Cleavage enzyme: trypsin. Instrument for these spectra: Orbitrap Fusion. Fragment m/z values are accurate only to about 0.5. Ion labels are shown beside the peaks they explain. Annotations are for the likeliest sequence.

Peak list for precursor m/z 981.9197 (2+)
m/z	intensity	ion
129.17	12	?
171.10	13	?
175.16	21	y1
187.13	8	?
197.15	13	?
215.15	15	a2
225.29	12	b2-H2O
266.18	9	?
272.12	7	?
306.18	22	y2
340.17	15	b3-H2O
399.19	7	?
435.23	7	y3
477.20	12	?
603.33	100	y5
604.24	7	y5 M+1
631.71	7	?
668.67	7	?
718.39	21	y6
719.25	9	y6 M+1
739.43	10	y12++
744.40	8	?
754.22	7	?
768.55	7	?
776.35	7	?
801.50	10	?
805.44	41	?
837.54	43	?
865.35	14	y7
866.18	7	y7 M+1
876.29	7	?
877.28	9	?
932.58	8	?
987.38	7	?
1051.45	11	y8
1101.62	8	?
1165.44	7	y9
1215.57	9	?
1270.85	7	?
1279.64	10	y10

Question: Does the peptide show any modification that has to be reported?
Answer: Yes, oxidation on M11.

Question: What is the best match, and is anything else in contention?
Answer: {"EIDAGPTNNWM[+15.9949]DPAEMR": 0.99}

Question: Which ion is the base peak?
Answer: The ion y5 accounts for m/z 603.33: the last 5 residues (PAEMR), charge 1+.